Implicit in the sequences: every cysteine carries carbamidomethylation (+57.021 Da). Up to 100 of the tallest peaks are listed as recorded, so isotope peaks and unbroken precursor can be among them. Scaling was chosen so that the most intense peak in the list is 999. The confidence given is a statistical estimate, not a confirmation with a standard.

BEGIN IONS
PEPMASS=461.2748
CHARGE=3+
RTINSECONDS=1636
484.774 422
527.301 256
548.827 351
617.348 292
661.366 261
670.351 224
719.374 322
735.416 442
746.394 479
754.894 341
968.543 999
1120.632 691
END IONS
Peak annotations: 968.543 y9; 484.774 y9++; 548.827 y10++ +K
Hits: {"VSVKPPLNVATEK": "60%", "anything else": "40%"}
Neutral mass: 1380.803 Da

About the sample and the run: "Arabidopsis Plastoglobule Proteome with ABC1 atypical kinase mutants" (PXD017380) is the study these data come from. Species: Arabidopsis thaliana. Experimental condition: strain: Col-0; time: 2.5 weeks growth; medium: soil, 16 hour photoperiod. Enzymatic digestion was performed using trypsin. Tandem mass spectra were obtained on Q Exactive.